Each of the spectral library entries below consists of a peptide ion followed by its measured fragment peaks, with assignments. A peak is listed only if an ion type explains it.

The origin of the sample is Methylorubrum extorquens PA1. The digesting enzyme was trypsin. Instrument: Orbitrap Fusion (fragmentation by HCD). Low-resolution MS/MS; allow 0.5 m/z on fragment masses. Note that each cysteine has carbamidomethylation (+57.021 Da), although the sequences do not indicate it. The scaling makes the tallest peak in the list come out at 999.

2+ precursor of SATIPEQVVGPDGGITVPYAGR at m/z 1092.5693
159.3 73 b2+
242.0 268 b3-H2O+
260.1 204 b3+
355.1 418 b4-H2O+
546.2 59 y5-NH3+
553.3 86 y11++
563.3 999 y5+
564.2 143 y5+ isotope
763.6 139 y7+
808.4 145 b8-H2O+
906.6 253 y18++
990.6 129 y10+
1202.7 171 y12+
1259.7 356 y13+
1260.8 69 y13+ isotope
1358.8 220 y14+
1811.9 53 y18+
Chance of being right: 99%

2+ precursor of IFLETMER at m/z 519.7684
120.1 333 imm F
175.2 122 y1+
233.1 999 a2+
243.1 48 b2-H2O+
261.1 531 b2+
536.4 365 y4+
647.3 50 y5-H2O+
665.4 401 y5+
666.4 65 y5+ isotope
778.4 944 y6+
779.5 254 y6+ isotope
925.5 206 y7+
926.5 41 y7+ isotope
Chance of being right: 99%